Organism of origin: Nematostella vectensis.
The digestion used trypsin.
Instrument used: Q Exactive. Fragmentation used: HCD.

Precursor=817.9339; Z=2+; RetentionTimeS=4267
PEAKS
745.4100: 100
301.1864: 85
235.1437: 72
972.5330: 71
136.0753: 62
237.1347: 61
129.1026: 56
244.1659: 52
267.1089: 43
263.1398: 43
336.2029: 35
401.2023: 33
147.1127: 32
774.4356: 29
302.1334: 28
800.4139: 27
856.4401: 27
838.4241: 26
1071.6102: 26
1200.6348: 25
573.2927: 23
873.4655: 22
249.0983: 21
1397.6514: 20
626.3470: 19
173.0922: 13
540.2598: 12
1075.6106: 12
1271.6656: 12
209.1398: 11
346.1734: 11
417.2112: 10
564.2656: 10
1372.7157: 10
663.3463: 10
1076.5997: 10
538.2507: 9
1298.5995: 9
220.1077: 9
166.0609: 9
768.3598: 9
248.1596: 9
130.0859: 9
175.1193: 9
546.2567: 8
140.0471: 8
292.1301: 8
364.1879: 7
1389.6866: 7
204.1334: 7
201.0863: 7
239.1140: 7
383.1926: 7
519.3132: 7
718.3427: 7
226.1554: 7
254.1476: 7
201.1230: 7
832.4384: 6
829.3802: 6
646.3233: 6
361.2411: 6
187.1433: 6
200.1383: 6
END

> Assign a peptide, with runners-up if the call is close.
1. YVTAEVVQPESATIK, very strong, 99%

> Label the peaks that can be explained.
y1 = 147.1127, y3 = 361.2411, y5 = 519.3132, y7 = 745.4100, y8 = 873.4655, y9 = 972.5330, y10 = 1071.6102, y11 = 1200.6348, y12 = 1271.6656, y13 = 1372.7157, b2 = 263.1398, b3 = 364.1879, b5 = 564.2656, b6 = 663.3463, y1-H2O = 129.1026, y1-NH3 = 130.0859, y8-NH3 = 856.4401, b3-H2O = 346.1734, b4-H2O = 417.2112, b5-H2O = 546.2567, a2 = 235.1437, int TA = 173.0922, int AE = 201.0863, int VT = 201.1230, int TAE = 302.1334, int VTAE = 401.2023, Y immonium = 136.0753

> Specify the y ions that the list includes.
y1, y3, y5, y7, y8, y9, y10, y11, y12 and y13.

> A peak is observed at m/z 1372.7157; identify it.
The identity of the m/z 1372.7157 peak is y13: the last 13 residues (TAEVVQPESATIK), charge 1+.

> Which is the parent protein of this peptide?
Fibronectin type-III domain-containing protein (NEMVEDRAFT_v1g242500, A7S317), residues 204 to 218.

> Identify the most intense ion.
The ion y7 accounts for m/z 745.4100: the last 7 residues (PESATIK), charge 1+.